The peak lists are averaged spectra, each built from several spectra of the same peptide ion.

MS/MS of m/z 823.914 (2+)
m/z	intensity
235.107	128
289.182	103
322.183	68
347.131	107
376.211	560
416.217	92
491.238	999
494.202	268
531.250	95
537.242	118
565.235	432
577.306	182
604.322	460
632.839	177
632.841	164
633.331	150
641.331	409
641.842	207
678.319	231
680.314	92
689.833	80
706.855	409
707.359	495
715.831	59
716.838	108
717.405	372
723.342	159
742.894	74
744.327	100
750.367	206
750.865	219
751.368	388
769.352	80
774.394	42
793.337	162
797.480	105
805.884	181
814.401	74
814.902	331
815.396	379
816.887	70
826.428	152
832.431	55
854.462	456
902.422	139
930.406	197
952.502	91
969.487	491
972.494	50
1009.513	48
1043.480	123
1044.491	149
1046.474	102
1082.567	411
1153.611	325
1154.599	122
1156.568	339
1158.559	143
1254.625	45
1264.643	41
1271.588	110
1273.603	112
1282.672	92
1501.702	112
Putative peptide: FSMQAIDHIIN(deam)SAAK
Assignment confidence: 99%
Mods: deamidation on N11 | Chemical formula: C72H115N19O23S | Bonds covered: 12 of 14 | Order taken from the database: A13-K15
Peak assignments:
mz,ion
235.107,b2
289.182,y3
347.131,internal SMQ
376.211,y4
491.238,y5
494.202,b4
537.242,a5
565.235,b5
577.306,y11^2
604.322,y6
641.331,y12^2
641.842,y12^2+i
678.319,b6
706.855,y13^2
707.359,y13^2+i
717.405,y7
750.367,y14^2
750.865,y14^2+i
751.368,y14^2+2i
793.337,b7
814.902,parent-H2O^2
815.396,parent-NH3^2
854.462,y8
930.406,b8
969.487,y9
1043.480,b9
1044.491,b9+i
1082.567,y10
1153.611,y11
1154.599,y11+i
1156.568,b10
1264.643,y12-NH3
1271.588,b11

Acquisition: Species: Zea mays. The technique used to fragment the peptides was CID.